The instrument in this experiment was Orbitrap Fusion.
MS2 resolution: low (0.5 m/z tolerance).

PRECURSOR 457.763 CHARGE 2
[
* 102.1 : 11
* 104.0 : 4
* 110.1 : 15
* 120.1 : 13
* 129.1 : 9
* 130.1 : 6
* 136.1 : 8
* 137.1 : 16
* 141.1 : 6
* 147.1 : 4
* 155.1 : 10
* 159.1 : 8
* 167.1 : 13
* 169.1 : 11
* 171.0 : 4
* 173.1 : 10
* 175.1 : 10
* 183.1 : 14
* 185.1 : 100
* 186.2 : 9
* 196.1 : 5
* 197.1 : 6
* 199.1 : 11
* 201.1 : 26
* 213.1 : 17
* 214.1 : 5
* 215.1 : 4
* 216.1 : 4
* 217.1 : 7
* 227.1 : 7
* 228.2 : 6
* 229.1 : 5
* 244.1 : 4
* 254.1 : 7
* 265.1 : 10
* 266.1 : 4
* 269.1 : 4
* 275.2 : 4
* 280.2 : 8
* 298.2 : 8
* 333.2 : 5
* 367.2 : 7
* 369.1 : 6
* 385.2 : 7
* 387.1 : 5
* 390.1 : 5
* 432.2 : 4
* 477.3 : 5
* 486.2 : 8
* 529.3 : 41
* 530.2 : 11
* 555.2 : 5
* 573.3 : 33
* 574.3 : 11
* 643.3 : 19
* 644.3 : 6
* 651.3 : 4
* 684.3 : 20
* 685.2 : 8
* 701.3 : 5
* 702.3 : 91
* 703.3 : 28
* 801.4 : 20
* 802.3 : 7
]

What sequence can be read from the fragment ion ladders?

Since the precursor at m/z 457.763 has charge 2+, its neutral mass is 913.511 Da.

We read the y series from the C-terminus, starting from water plus a proton (19.018):
y? 298.2: +279.2 = a gap (residues unknown)
y? 385.2: +87.0 = S
y? 486.2: +101.0 = T
y? 573.3: +87.1 = S
y? 702.3: +129.0 = E
y? 801.4: +99.1 = V
What is left from the last y ion to MH+: 113.1 = L/I

Together the steps give LVESTS[279.2], with each open stretch written as its mass. Read L as L or I.

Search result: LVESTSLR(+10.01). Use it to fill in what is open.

- LR(+10.01): calculated 279.193, observed 279.2
The whole peptide comes to 913.511 Da, against 913.511 measured.

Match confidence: very strong, 99%
Annotated peaks:
| m/z | ion |
|---|---|
| 167.1 | y1-H2O |
| 185.1 | a2 or y1 |
| 213.1 | b2 |
| 280.2 | y2-H2O |
| 298.2 | y2 |
| 367.2 | y3-H2O |
| 385.2 | y3 |
| 486.2 | y4 |
| 555.2 | y5-H2O |
| 573.3 | y5 |
| 574.3 | y5 M+1 |
| 684.3 | y6-H2O |
| 702.3 | y6 |
| 703.3 | y6 M+1 |
| 801.4 | y7 |
| 802.3 | y7 M+1 |